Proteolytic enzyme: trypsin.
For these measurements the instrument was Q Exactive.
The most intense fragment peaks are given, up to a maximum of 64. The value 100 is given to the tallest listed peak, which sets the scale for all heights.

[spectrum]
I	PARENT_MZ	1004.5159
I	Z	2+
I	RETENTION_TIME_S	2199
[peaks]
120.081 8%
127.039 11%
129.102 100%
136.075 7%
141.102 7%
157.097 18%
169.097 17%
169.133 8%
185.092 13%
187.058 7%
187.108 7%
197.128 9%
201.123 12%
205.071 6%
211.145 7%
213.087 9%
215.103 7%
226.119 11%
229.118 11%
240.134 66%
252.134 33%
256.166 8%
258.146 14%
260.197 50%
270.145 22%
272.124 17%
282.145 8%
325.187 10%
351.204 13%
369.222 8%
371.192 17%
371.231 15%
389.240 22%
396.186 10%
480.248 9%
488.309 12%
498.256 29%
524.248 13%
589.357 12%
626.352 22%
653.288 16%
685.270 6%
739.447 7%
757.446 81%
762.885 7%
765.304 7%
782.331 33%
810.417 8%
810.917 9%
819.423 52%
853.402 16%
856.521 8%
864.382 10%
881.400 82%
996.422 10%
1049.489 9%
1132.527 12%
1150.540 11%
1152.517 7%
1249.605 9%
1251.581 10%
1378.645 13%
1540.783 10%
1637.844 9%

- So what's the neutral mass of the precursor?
  2007.017 Da, found by subtracting 1.00728 from the m/z and multiplying the difference by 2.

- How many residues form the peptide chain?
  19 amino acid residues.

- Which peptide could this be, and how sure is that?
  VGVDPPSNQEEVPATVEKL
ID confidence: 0.99

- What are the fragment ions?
  129.102: a2, 757.446: y7, 240.134: internal-EK-H2O, 819.423: y15²⁺, 260.197: y2, 252.134: internal-PAT-H2O, 498.256: internal-PATVE, 389.240: y3, 270.145: internal-PAT, 626.352: internal-PATVEK, 157.097: b2, 272.124: internal-GVD, 371.192: b4, 169.097: internal-PA, 653.288: internal-PPSNQE, 371.231: y3-H2O, 258.146: internal-EK, 185.092: internal-PS, 524.248: internal-PPSNQ, 201.123: internal-TV, 488.309: y4, 589.357: y5, 229.118: internal-EV, 1251.581: b12, 396.186: internal-PPSN, 1540.783: y14, 213.087: internal-DP, 810.917: y15-NH3²⁺, 1637.844: y15, 197.128: internal-VP, 169.133: internal-VP-CO, 810.417: y15-H2O²⁺, 256.166: b3, 282.145: internal-PPS, 856.521: y8, 1152.517: b11, 215.103: internal-VD, 141.102: internal-PA-CO, 187.108: internal-VD-CO

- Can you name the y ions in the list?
  y2, y3, y4, y5, y7, y8, y14 and y15.